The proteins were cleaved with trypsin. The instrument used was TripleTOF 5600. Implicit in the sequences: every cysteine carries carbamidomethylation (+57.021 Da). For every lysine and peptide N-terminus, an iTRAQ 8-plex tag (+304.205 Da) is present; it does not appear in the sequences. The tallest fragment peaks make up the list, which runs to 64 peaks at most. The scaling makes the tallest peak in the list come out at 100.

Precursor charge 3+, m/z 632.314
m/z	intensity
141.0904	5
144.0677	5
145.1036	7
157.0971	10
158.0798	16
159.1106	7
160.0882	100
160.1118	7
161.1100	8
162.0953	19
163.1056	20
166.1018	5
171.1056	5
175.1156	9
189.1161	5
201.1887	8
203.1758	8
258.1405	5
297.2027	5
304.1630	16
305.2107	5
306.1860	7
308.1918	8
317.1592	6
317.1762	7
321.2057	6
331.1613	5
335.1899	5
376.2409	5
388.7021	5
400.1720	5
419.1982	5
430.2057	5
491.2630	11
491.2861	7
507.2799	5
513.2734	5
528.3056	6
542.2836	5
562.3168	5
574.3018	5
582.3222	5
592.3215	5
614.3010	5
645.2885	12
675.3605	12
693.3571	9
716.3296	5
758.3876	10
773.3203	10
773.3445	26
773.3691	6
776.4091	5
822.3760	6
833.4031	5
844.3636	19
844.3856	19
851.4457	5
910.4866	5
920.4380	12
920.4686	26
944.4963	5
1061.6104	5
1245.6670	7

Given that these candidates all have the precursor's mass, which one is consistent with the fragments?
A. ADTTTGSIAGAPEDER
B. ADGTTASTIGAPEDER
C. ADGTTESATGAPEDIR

Candidate A.

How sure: 99%
Marked peaks:
mz,ion
304.1630,y2
419.1982,y3
645.2885,y5
716.3296,y6
773.3445,y7
844.3856,y8
491.2861,b2
592.3215,b3
851.4457,b6
675.3605,b4-H2O
776.4091,b5-H2O
920.4686,b7-H2O